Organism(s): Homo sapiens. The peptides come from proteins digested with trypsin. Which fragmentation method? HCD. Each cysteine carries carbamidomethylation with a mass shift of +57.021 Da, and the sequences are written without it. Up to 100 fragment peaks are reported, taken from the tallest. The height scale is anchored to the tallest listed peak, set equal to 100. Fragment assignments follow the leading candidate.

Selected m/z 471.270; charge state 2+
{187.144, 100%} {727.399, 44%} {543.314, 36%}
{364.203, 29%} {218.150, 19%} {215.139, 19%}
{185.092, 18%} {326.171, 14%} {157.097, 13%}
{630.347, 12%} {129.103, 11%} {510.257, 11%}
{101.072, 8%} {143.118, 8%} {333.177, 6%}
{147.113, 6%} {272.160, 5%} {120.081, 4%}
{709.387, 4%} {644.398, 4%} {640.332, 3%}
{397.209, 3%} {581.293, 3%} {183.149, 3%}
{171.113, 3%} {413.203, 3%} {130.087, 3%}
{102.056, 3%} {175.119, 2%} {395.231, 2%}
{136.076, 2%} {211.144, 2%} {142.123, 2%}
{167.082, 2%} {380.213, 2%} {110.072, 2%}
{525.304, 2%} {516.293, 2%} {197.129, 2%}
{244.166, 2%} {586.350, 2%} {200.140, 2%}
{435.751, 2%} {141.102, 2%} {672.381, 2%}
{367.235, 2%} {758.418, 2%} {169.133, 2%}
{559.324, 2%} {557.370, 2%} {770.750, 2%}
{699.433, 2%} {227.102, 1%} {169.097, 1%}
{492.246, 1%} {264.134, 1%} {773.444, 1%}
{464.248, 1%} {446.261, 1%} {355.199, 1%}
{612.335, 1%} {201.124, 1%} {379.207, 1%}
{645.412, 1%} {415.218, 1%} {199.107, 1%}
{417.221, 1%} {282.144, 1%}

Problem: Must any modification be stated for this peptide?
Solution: Negative.

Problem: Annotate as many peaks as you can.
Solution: 147.113 y1 +K, 218.150 y2 +A, 333.177 y3 +D, 446.261 y4 +I, 543.314 y5 +P, 272.160 y5(2+), 630.347 y6 +S, 727.399 y7 +P, 364.203 y7(2+), 215.139 b2 +TL, 129.103 y1-H2O, 130.087 y1-NH3, 200.140 y2-H2O, 201.124 y2-NH3, 525.304 y5-H2O, 612.335 y6-H2O, 709.387 y7-H2O, 355.199 y7-H2O(2+), 197.129 b2-H2O, 187.144 a2, 157.097 internal PS-CO, 167.082 internal PS-H2O, 183.149 internal LP-CO, 185.092 internal PS, 211.144 internal LP, 264.134 internal PSP-H2O, 282.144 internal PSP, 326.171 internal PID, 395.231 internal LPSP, 397.209 internal PIDA, 413.203 internal SPID, 510.257 internal PSPID, 581.293 internal PSPIDA

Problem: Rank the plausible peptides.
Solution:
1. TLPSPIDAK (near certain)

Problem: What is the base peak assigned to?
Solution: The ion a2 gives the peak at m/z 187.144; it corresponds to the first 2 residues (TL), charge 1+, minus CO.

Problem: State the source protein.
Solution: DNA-binding protein RFX7 (RFX7, Q2KHR2), residues 296 to 304.